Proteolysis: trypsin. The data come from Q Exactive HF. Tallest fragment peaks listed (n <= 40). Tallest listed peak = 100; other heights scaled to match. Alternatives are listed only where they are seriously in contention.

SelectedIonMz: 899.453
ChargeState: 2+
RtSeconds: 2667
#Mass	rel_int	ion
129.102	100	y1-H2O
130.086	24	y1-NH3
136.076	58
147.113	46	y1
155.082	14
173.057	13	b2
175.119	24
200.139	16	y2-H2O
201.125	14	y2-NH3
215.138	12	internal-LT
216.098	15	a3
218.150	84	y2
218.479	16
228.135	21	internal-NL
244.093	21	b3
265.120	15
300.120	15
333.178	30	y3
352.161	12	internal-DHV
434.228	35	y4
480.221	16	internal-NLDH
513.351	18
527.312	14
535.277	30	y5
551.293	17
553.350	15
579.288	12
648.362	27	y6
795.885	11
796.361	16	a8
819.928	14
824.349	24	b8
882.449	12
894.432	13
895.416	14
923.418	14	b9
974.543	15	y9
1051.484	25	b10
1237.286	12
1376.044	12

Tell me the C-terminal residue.
Lysine (K).

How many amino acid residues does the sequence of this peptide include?
17 amino acid residues.

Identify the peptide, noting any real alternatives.
GDATNLDHVQVLTTDAK [confident, 99%]

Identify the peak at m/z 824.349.
What appears at m/z 824.349 is b8, namely the first 8 residues (GDATNLDH), charge 1+.

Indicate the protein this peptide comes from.
Extracellular matrix protein, putative (AFUA_8G05410, Q4WC79, Aspergillus fumigatus), residues 57 to 73.

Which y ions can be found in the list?
y1, y2, y3, y4, y5, y6 and y9.